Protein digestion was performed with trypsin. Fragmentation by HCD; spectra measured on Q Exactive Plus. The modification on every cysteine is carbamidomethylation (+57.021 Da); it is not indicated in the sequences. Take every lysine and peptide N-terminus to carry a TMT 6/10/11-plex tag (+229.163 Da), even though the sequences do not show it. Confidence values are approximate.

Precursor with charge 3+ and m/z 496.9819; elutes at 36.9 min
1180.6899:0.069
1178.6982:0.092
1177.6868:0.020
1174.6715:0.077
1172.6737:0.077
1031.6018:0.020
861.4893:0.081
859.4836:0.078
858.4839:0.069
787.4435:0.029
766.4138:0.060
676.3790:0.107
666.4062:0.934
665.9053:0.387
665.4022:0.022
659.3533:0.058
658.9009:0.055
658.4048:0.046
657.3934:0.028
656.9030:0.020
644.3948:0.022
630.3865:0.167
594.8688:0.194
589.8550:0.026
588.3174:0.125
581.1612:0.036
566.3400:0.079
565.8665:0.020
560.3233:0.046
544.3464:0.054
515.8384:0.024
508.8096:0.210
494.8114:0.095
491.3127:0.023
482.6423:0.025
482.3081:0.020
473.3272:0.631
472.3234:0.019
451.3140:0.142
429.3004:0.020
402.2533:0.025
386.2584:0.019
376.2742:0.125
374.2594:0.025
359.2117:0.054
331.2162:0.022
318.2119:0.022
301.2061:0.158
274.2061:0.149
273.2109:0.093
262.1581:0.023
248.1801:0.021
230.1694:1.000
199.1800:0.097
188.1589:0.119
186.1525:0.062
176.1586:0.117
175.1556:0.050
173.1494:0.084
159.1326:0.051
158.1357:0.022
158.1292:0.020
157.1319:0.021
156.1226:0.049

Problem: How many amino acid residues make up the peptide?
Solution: 8 residues in total.

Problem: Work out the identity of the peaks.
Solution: cleaved tag 230.1694, y2+ 473.3272, b6++ 508.8096, y4++ 451.3140, b4+ 588.3174, y1+ 376.2742, b5+ 659.3533, b1+ 359.2117, a4+ 560.3233, a1+ 331.2162, y7++ 565.8665

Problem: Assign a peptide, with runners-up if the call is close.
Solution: ETGAAKPK
Estimated probability: 98%
Alternative assignments: -

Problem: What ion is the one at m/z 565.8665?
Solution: The ion at m/z 565.8665 is y7++, corresponding to the last 7 residues (TGAAKPK), charge 2+.